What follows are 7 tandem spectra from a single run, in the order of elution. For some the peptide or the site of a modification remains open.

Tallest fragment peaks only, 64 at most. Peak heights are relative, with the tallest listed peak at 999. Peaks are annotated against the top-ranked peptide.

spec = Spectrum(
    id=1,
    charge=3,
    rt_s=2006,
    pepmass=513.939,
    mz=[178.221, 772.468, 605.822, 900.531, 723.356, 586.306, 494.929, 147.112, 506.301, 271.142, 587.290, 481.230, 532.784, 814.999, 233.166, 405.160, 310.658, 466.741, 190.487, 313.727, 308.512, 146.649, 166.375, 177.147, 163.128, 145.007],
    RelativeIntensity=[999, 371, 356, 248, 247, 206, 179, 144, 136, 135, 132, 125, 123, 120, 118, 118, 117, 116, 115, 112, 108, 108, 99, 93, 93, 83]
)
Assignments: 147.112 y1 +K; 586.306 y6; 723.356 y7 +H; 605.822 y11++; 466.741 y9-H2O++
Best hit: SK[GG]FLQVHASSGHK (prob. 0.90)
Formula: C67H106N22O20 | Measured neutral mass: 1538.795 Da

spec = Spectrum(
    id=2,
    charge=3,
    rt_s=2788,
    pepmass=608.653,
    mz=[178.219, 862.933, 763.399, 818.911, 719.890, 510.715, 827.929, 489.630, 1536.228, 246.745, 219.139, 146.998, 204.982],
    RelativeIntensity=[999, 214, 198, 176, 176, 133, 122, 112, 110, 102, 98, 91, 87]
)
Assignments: 719.890 y12++; 763.399 y13++ +S; 862.933 y15++ +AQ; 818.911 y14-NH3++
Best hit: VAQSPHTK[GG]MDVANLAK (prob. 0.45) / VAQSPHTKMDVANLAK[GG] (prob. 0.15)
Too few site-determining ions to place the modification firmly.
Measured neutral mass: 1822.937 Da

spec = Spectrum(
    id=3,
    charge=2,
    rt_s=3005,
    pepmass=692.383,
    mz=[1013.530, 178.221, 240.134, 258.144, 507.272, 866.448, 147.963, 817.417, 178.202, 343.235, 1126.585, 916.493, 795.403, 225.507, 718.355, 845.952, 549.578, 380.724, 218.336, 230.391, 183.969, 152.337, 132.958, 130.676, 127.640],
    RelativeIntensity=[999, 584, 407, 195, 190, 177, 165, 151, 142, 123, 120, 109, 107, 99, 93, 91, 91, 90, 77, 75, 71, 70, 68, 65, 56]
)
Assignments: 718.355 y5; 817.417 y6 +V; 916.493 y7 +V; 1013.530 y8 +P; 507.272 y8++; 258.144 b3 +VSA; 240.134 b3-H2O
Best hit: VSALPVVDEK[GG]GR (prob. 0.90)
Formula: C59H102N18O20 | Measured neutral mass: 1382.751 Da

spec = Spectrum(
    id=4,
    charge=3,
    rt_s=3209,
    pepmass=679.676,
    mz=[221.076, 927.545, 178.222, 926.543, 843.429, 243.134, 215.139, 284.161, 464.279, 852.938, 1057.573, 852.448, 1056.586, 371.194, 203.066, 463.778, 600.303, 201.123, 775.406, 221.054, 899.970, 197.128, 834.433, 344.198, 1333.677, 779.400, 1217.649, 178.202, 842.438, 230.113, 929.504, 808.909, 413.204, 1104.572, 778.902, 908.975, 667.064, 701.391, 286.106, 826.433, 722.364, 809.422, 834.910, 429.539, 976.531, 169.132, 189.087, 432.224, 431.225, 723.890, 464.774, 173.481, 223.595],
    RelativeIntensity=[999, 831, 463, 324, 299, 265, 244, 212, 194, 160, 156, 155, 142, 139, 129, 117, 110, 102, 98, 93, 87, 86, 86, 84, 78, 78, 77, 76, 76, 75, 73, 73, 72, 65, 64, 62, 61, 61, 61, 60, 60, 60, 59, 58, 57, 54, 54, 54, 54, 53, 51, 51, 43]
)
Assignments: 221.076 y2 +SD; 243.134 b2 +LE; 371.194 b3 +Q; 600.303 b5 +TQ; 842.438 b6 +K[GG]; 1057.573 b8 +SK; 808.909 b13++; 852.448 b14++ +S; 908.975 b15++ +L; 203.066 y2-H2O; 413.204 b6-NH3++; 843.429 b14-H2O++; 899.970 b15-H2O++; 215.139 a2; 344.198 internal PVF
Best hit: LEQTQK[GG]SKPVFSESLSD (prob. 0.85) / LEQTQKSK[GG]PVFSESLSD (prob. 0.10)
Too few site-determining ions to place the modification firmly.
Formula: C87H141N23O33 | Measured neutral mass: 2036.006 Da

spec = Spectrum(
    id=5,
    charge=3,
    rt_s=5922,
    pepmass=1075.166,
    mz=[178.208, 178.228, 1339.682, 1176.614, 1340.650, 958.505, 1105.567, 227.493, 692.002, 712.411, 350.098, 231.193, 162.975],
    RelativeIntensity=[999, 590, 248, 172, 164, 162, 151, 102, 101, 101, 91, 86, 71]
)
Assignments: 958.505 y8; 1105.567 y9 +F; 1176.614 y10 +A; 1339.682 y11 +Y
Best hit: MGVLFC[Carbamidomethyl]SSC[Carbamidomethyl]C[Carbamidomethyl]PDLPFIYAFGGQK[GG]EGLR (prob. 0.60)
Measured neutral mass: 3222.476 Da

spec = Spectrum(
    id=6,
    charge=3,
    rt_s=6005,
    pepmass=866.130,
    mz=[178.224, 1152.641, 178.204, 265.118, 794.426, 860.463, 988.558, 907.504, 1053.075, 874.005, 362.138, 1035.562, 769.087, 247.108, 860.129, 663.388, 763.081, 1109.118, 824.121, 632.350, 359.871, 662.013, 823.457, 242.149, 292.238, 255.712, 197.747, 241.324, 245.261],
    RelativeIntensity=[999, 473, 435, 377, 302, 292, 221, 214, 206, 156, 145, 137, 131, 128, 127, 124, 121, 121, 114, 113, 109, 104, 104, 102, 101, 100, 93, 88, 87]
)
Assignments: 663.388 y6; 794.426 y7 +M; 907.504 y8 +L; 632.350 y10++ +NK[GG]; 874.005 y14++; 1109.118 y18++; 1152.641 y19++ +S; 362.138 b3-H2O; 265.118 a2; 860.129 p-H2O+++; 860.463 p-NH3+++
Best hit: EYSLEEVKELLNK[GG]LMLMSGKK (prob. 0.80) / EYSLEEVK[GG]ELLNKLMLMSGKK (prob. 0.10)
Too few site-determining ions to place the modification firmly.
Measured neutral mass: 2595.368 Da

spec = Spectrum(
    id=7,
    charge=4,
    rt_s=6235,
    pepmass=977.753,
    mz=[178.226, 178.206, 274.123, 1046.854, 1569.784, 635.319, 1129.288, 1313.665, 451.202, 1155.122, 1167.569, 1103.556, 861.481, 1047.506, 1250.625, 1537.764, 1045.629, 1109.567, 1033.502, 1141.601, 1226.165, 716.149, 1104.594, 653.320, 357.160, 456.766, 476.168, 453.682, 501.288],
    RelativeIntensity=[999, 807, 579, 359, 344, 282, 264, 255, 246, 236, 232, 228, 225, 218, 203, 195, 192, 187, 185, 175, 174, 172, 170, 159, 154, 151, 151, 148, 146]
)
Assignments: 451.202 y3 +EM[Oxidation]R; 635.319 y5 +AI; 861.481 y7 +IL; 274.123 b2 +LC[Carbamidomethyl]
Best hit: LC[Carbamidomethyl]LTLGIPQATDPDK[GG]TYELTTDNMLKILAIEM[Oxidation]R (prob. 0.35) / LC[Carbamidomethyl]LTLGIPQATDPDKTYELTTDNMLK[GG]ILAIEM[Oxidation]R (prob. 0.25)
Too few site-determining ions to place the modification firmly.
Measured neutral mass: 3906.983 Da

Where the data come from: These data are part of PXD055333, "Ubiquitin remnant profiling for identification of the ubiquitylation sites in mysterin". The sample under study is from Homo sapiens. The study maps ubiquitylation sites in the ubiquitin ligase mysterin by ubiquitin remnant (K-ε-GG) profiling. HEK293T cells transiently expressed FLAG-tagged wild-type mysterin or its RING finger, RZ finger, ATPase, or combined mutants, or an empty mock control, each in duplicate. Sample conditions: strain: HEK293T; material: cells; genotype: mysterin RING finger and RZ finger mutant (H4014N/H4509A) overexpression; extract: K-ε-GG ubiquitin remnant peptide enrichment. enzyme=trypsin. Instrument = Orbitrap Fusion Lumos; fragmentation = HCD.